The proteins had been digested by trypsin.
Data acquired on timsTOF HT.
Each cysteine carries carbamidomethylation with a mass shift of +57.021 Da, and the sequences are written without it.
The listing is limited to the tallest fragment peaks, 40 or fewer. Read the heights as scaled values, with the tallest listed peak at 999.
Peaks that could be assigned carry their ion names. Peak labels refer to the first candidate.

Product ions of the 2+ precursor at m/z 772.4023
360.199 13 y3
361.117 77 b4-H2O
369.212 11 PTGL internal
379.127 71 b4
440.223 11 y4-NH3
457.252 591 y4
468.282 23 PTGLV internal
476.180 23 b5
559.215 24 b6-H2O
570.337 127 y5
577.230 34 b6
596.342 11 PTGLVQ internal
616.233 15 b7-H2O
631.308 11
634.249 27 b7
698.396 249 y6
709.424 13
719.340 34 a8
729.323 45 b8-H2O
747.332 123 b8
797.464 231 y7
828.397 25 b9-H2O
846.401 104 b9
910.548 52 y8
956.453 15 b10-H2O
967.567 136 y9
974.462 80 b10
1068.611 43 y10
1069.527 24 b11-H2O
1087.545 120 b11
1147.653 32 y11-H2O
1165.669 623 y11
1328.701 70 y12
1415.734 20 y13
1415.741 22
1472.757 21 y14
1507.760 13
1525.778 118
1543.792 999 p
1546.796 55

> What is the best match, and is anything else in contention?
AGSM[Dioxidation]PTGLVQIPNAR, probability 90%

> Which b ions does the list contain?
b4, b5, b6, b7, b8, b9, b10 and b11.

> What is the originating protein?
Virion protein (A0A6M4B7P5, Pseudomonas phage), residues 171 to 185.